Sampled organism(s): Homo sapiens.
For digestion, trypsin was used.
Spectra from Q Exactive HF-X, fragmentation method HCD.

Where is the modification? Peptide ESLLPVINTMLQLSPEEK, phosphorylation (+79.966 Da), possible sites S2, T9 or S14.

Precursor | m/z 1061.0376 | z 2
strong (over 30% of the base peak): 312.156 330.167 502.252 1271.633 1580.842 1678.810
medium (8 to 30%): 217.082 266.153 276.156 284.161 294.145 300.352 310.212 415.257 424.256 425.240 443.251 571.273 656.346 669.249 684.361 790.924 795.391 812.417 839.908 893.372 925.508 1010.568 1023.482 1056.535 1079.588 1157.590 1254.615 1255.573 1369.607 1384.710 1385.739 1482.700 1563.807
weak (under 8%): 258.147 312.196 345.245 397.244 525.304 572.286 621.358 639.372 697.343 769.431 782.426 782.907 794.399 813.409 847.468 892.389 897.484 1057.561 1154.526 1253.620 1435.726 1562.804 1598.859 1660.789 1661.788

The residue carrying it is S14: ESLLPVINTMLQLS(+79.97)PEEK. The ions y5 at 669.249, y8 at 1023.482 and y9 at 1154.526 fit S14 and not T9. Evidence: b3 at 330.167, y11 at 1369.607 and y14 at 1678.810. Fits S14. Does not fit S2.

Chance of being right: 99%
Identified fragments: 217.082 = b2; 258.147 = y2-18; 276.156 = y2; 310.212 = int. LPV; 312.156 = b3-18; 330.167 = b3; 415.257 = a4; 424.256 = int. PVIN; 425.240 = b4-18; 443.251 = b4; 502.252 = y4; 525.304 = int. PVINT; 571.273 = y5-98; 621.358 = b6-18; 639.372 = b6; 656.346 = int. PVINTM; 669.249 = y5; 684.361 = y6-98; 790.924 = y14-98^2+; 812.417 = y7-98; 839.908 = y14^2+; 847.468 = y15-98^2+; 892.389 = y7-18; 893.372 = y7-17; 925.508 = y8-98; 1023.482 = y8; 1056.535 = y9-98; 1154.526 = y9; 1157.590 = y10-98; 1255.573 = y10; 1271.633 = y11-98; 1369.607 = y11; 1384.710 = y12-98; 1482.700 = y12; 1580.842 = y14-98; 1660.789 = y14-18; 1661.788 = y14-17; 1678.810 = y14